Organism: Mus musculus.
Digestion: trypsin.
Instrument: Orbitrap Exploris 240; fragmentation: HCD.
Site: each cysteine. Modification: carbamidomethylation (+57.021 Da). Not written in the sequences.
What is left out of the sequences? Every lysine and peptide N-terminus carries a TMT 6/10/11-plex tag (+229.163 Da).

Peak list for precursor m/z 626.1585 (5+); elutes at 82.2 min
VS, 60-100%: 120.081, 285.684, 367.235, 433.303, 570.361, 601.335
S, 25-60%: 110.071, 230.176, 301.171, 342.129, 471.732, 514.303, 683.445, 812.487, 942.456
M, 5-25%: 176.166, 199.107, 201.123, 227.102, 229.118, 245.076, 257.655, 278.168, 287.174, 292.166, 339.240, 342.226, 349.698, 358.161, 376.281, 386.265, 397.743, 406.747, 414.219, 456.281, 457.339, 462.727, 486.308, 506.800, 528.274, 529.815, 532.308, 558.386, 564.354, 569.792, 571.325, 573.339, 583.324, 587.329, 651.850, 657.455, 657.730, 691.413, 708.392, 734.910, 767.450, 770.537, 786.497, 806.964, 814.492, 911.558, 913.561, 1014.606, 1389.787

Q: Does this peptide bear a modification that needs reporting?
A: No reportable modification.

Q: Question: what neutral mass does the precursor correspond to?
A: The value is 3125.756 Da, the product of (m/z − 1.00728) and 5.

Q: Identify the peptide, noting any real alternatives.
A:
#1 HFSPEDLTVKVLEDFVEIHGK, 0.90

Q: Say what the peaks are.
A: imm H = 110.071, imm F = 120.081, internal PE-CO = 199.107, internal TV = 201.123, internal PE = 227.102, internal DL = 229.118, internal ED = 245.076, b2++ = 257.655, y3++ = 285.684, b3-H2O++ = 292.166, b3++ = 301.171, a1 = 339.240, internal PED = 342.129, y4++ = 342.226, b4++ = 349.698, internal EDL = 358.161, b1 = 367.235, y1 = 376.281, y5-H2O++ = 397.743, y5++ = 406.747, b5++ = 414.219, y2 = 433.303, y6++ = 456.281, internal VK = 457.339, b6-H2O++ = 462.727, b6++ = 471.732, a2 = 486.308, b2 = 514.303, b7++ = 528.274, y7++ = 529.815, internal TVK = 558.386, b8-H2O++ = 569.792, y3 = 570.361, b11+++ = 571.325, a3 = 573.339, b3-H2O = 583.324, y8++ = 587.329, b3 = 601.335, y9++ = 651.850, internal TVKV = 657.455, y13+++ = 657.730, y4 = 683.445, y14+++ = 691.413, y10++ = 708.392, y16+++ = 767.450, b10++ = 806.964, y5 = 812.487, y6 = 911.558, b6 = 942.456

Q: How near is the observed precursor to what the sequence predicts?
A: theoretical_mz=626.1547; error=+6.1 ppm.